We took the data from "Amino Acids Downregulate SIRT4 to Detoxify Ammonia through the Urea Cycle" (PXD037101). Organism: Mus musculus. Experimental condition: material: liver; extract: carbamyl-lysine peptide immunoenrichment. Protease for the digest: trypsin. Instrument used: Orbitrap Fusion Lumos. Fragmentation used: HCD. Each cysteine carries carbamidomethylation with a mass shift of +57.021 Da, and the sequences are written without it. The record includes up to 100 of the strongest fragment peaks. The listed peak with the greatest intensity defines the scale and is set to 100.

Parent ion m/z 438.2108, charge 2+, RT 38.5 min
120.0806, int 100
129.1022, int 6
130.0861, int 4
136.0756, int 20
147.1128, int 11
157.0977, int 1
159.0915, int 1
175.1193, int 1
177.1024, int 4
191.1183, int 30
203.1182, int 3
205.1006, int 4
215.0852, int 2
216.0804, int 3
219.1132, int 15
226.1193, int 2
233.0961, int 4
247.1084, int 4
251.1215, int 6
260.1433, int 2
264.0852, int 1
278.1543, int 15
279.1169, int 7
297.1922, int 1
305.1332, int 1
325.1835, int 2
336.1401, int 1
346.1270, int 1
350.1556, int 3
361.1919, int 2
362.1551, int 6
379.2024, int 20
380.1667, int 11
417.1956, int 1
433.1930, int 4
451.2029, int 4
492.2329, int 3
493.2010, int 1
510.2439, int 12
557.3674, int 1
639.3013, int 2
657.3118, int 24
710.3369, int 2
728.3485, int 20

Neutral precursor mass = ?
A neutral mass of 874.407 Da follows from (m/z − 1.00728) × 2.

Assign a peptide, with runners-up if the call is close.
{"FAFMTMK": "99%"}

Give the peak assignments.
imm(F) = 120.08, y1-18 = 129.10, y1-17 = 130.09, y1 = 147.11, a2 = 191.12, internal-MT-28 = 205.10, internal-MT-18 = 215.09, b2 = 219.11, internal-MT = 233.10, y4-17^2 = 247.11, internal-FM-28 = 251.12, y2-18 = 260.14, y2 = 278.15, internal-FM = 279.12, internal-AFM = 350.16, y3-18 = 361.19, internal-FMT-18 = 362.16, y3 = 379.20, internal-FMT = 380.17, internal-AFMT = 451.20, y4-18 = 492.23, y4 = 510.24, y5-18 = 639.30, y5 = 657.31, y6-18 = 710.34, y6 = 728.35